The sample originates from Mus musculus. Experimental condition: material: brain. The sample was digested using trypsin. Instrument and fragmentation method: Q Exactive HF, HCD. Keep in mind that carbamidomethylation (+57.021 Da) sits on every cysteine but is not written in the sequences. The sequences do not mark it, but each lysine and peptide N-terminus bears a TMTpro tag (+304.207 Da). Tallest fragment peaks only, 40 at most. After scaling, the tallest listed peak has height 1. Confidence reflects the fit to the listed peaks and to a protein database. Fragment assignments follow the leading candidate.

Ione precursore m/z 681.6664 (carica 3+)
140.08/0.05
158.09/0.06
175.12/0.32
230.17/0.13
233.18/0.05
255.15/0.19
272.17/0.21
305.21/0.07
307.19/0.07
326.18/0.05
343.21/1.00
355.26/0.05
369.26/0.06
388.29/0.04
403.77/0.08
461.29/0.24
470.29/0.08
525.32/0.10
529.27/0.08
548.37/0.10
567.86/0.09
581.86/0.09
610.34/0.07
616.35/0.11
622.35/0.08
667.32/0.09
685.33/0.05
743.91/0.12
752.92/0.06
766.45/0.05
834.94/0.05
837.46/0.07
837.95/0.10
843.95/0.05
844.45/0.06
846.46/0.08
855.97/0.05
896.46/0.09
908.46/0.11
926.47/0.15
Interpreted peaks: 343.21 y3; 175.12 y1; 461.29 b3-H3PO4(2+); 272.17 y2; 255.15 y2-NH3; 926.47 y10-H3PO4; 525.32 b5-H3PO4(2+); 581.86 b6-H3PO4(2+); 529.27 y5; 403.77 b2-H3PO4(2+); 305.21 intact tag; 158.09 y1-NH3; 369.26 b1(2+); 326.18 y3-NH3; 685.33 y7-H3PO4
Assignment: KS(+79.97)DAGISS(+79.97)ADAPR (prob. 0.60); alternatively KS(+79.97)DAGIS(+79.97)SADAPR (prob. 0.40)
Organism: Mus musculus